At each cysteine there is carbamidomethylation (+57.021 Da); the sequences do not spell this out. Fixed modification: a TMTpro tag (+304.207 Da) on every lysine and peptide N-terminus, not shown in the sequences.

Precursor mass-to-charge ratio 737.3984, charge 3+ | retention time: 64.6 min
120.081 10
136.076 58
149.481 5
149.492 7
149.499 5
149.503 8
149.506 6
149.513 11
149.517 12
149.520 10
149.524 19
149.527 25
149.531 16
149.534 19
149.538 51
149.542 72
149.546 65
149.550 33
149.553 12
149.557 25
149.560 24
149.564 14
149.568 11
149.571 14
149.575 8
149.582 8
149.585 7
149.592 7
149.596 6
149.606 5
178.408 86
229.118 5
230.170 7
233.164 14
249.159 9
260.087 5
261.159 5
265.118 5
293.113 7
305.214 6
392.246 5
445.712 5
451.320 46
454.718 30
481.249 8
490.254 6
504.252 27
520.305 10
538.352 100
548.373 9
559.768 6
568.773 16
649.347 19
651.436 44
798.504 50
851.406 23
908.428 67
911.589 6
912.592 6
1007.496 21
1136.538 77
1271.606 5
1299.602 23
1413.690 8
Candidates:
1. SQESDGVEYIFISK (confidence 99%)
PTMs: only the fixed ones
Calculated mass: 2209.1764 Da
Precursor mass error: -1.4 ppm
Intensity explained: 46%
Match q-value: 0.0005
Organism: Homo sapiens
Residues the ladder does not order: S4-D5
Peak labels:
120.081 10 imm. F
136.076 58 imm. Y
149.481 5 ?
149.492 7 ?
149.499 5 ?
149.503 8 ?
149.506 6 ?
149.513 11 ?
149.517 12 ?
149.520 10 ?
149.524 19 ?
149.527 25 ?
149.531 16 ?
149.534 19 ?
149.538 51 ?
149.542 72 ?
149.546 65 ?
149.550 33 ?
149.553 12 ?
149.557 25 ?
149.560 24 ?
149.564 14 ?
149.568 11 ?
149.571 14 ?
149.575 8 ?
149.582 8 ?
149.585 7 ?
149.592 7 ?
149.596 6 ?
149.606 5 ?
178.408 86 ?
229.118 5 internal VE
230.170 7 ?
233.164 14 internal IF-28
249.159 9 ?
260.087 5 internal SDG
261.159 5 internal IF
265.118 5 internal EY-28
293.113 7 internal EY
305.214 6 intact tag
392.246 5 b1
445.712 5 ?
451.320 46 y1
454.718 30 ?
481.249 8 ?
490.254 6 ?
504.252 27 ?
520.305 10 b2
538.352 100 y2
548.373 9 ?
559.768 6 ?
568.773 16 ?
649.347 19 b3
651.436 44 y3
798.504 50 y4
851.406 23 b5
908.428 67 b6
911.589 6 y5
912.592 6 y5 iso1
1007.496 21 b7
1136.538 77 b8
1271.606 5 a9
1299.602 23 b9
1413.690 8 ?

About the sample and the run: Species of origin: Homo sapiens. The protease used was trypsin. Instrument: Orbitrap Fusion Lumos; fragmentation: HCD.